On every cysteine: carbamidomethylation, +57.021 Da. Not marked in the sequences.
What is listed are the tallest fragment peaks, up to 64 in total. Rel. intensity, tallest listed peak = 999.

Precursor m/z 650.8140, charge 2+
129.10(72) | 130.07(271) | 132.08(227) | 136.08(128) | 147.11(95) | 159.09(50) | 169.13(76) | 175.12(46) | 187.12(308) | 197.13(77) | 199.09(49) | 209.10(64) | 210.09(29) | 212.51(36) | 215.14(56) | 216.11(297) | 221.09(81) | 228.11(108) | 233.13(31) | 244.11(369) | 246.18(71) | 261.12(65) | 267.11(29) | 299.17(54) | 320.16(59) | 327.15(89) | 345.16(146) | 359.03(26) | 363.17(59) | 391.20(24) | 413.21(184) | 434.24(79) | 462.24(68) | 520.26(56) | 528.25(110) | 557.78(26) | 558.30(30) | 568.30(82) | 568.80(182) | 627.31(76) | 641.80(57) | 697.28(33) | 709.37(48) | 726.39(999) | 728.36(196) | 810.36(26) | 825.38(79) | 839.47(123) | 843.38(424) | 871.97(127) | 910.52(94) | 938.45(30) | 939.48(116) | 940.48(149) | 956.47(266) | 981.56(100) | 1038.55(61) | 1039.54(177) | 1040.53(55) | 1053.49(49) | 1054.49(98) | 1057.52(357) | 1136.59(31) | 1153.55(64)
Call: GWTLDTVDHEK
How sure: firm, 99%
Formula: C57H85N15O20 | Calculated mass: 1299.6095 Da | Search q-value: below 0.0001 | Species: Brucella abortus | Precursor neutral mass: 1299.613 Da | Residues whose order the peaks leave open: G1-W2, H9-E10
Interpreted peaks:
147.11: y1+
413.21: y3+
528.25: y4+
627.31: y5+
728.36: y6+
843.38: y7+
956.47: y8+
1057.52: y9+
244.11: b2+
345.16: b3+
129.10: y1-H2O+
825.38: y7-H2O+
938.45: y8-H2O+
520.26: y9-H2O++
327.15: b3-H2O+
216.11: a2+
641.80: precursor-H2O++
159.09: Imm-W

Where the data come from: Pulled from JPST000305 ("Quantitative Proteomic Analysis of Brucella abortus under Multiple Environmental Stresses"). The sample was taken from Brucella abortus. Brucella abortus was exposed for 3 h to seven single stresses (serum, nutrient starvation, acid/heat/salt/osmotic, peroxide/nitric oxide, oxygen deficiency, iron limitation, polymyxin B) and a combined multi-stress, then compared with a control grown in tryptic soy broth. Label-free proteomics quantified the proteome changes, with two biological and two technical replicates per condition. For digestion, trypsin was used. Spectra were acquired on Q Exactive.